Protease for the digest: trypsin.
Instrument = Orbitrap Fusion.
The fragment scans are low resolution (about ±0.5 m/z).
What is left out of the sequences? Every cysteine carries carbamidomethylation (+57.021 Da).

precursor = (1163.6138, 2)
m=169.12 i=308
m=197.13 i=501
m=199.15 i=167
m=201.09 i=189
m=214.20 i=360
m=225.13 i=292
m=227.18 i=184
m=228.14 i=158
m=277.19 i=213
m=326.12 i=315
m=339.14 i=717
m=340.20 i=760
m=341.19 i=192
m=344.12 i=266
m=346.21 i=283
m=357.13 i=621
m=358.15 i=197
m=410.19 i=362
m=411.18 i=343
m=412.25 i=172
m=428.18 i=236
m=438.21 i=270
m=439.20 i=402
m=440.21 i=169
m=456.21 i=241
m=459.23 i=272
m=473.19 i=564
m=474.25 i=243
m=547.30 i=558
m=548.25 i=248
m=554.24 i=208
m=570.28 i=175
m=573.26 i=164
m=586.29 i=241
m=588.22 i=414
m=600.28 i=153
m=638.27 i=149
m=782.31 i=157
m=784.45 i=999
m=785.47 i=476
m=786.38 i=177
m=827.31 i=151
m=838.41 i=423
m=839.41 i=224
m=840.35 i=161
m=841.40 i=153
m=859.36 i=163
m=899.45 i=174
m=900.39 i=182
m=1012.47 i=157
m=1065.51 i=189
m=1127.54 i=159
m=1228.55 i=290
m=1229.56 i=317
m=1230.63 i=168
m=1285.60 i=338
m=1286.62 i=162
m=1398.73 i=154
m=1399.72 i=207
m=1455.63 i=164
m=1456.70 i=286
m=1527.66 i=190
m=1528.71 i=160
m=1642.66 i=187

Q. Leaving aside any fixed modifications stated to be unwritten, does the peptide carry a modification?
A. No modifications to list.

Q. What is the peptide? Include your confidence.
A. QIDVPVFELGTDIDPVEIAQK
Chance of being right: 0.99

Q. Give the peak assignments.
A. 346.21 (y3); 459.23 (y4); 588.22 (y5); 784.45 (y7); 899.45 (y8); 1012.47 (y9); 1127.54 (y10); 1228.55 (y11); 1285.60 (y12); 1398.73 (y13); 1527.66 (y14); 838.41 (y15++); 357.13 (b3); 456.21 (b4); 570.28 (y5-H2O); 225.13 (b2-NH3); 339.14 (b3-H2O); 340.20 (b3-NH3); 438.21 (b4-H2O); 439.20 (b4-NH3); 782.31 (b7-NH3); 214.20 (a2); 428.18 (a4); 900.39 (a8); 1399.72 (a13); 358.15 (b3 13C); 785.47 (y7 13C); 1286.62 (y12 13C); 1528.71 (y14 13C)

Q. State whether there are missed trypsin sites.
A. No.

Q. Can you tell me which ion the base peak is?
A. The ion at m/z 784.45 is y7, corresponding to the last 7 residues (PVEIAQK), charge 1+.

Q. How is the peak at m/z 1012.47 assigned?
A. m/z 1012.47 represents y9, namely the last 9 residues (IDPVEIAQK), charge 1+.

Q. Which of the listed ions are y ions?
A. y3, y4, y5, y7, y8, y9, y10, y11, y12, y13, y14 and y15.